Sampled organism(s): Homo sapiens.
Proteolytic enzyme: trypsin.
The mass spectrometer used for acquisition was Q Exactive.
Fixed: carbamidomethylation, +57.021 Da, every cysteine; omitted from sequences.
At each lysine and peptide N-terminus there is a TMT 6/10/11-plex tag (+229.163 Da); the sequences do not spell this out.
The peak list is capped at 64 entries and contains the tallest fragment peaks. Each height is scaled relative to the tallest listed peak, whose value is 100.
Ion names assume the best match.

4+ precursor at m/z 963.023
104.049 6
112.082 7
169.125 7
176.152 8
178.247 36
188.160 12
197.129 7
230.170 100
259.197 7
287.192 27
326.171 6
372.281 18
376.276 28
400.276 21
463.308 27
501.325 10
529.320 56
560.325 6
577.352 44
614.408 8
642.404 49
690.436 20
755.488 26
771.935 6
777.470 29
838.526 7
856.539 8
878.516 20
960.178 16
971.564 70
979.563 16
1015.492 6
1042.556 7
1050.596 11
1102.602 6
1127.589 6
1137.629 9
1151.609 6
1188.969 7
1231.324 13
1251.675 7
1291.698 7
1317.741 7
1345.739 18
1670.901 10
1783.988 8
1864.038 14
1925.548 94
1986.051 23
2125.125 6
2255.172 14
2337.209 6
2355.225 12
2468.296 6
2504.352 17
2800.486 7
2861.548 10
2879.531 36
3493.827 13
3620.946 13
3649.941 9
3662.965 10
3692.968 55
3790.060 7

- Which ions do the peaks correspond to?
  230.170 (intact tag), 971.564 (b7), 529.320 (b3), 642.404 (b4), 577.352 (y3), 777.470 (y5), 376.276 (y1), 287.192 (b1), 463.308 (y2), 755.488 (b5), 1986.051 (b16), 400.276 (b2), 690.436 (y4), 878.516 (y6), 1345.739 (b10), 372.281 (a2), 2504.352 (y21), 979.563 (y7), 960.178 (y24(3+)), 1864.038 (y15), 2355.225 (b19-NH3), 1050.596 (y8), 1670.901 (b13), 501.325 (a3), 1137.629 (y9), 856.539 (b6), 1783.988 (b14), 614.408 (a4), 1317.741 (a10), 259.197 (a1), 1251.675 (y10), 197.129 (internal-PV), 838.526 (b6-H2O), 2125.125 (b17-NH3), 1127.589 (b18-NH3(2+)), 326.171 (internal-PVE), 2468.296 (b20-NH3), 560.325 (y3-NH3), 1102.602 (b8)

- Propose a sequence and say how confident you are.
  GIEILTDMSRPVELSDRETLLNSATTSLNSK - 99%

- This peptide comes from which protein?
  T-complex protein 1 subunit delta (CCT4, P50991), residues 144 to 174.

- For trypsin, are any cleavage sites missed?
  1; cleavage was missed after R17.